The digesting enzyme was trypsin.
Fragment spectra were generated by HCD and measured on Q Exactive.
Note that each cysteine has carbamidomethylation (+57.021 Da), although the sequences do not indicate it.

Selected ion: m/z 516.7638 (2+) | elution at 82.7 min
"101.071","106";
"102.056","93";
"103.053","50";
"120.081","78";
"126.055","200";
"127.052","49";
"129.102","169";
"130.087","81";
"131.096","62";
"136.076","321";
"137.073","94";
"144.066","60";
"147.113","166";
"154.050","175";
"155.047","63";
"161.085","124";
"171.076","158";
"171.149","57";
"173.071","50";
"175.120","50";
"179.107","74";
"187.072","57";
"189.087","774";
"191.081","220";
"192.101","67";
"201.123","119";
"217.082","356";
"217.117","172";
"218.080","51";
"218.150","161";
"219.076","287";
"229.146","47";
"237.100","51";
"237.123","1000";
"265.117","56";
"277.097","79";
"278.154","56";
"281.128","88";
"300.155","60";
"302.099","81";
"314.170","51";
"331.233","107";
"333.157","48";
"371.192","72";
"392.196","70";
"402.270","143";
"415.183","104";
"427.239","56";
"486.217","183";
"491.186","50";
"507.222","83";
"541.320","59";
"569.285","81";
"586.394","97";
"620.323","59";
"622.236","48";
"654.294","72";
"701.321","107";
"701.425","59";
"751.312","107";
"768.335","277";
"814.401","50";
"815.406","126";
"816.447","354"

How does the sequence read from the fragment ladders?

A neutral mass of 1031.513 Da follows from the precursor at m/z 516.7638 with charge 2+.

y series, C-terminal end first, starting from the mass of water plus a proton (19.018):
y1 147.113: +128.095 = K
y2 218.150: +71.037 = A
y3 331.233: +113.083 = L/I
y4 402.270: +71.037 = A
y6 586.394: +184.124 = a gap (could be A + L/I, in either order)
y7 701.425: +115.031 = D
y8 816.447: +115.022 = D
Mass difference, last y ion to MH+: 216.07 = a gap (could be D + T, or E + S, in either order)

Reading, N- to C-terminus: <gap 216.07>DD<gap 184.124>ALAK (unresolved stretches are given as masses). L is written for L/I.

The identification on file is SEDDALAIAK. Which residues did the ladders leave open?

Gap 216.07 -> SE (216.075)
Gap 184.124 -> AL (184.121)
Total: 1031.514 Da calculated, 1031.513 Da from the precursor.

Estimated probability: 99%
Marked peaks: E immonium = 102.056, y1-H2O = 129.102, y1-NH3 = 130.087, y1 = 147.113, a2 = 189.087, y2-NH3 = 201.123, b2 = 217.082, y2 = 218.150, int. DAL = 300.155, int. DDA = 302.099, y3 = 331.233, int. DALA = 371.192, y4 = 402.270, int. DDAL = 415.183, y6 = 586.394, y7 = 701.425, y8 = 816.447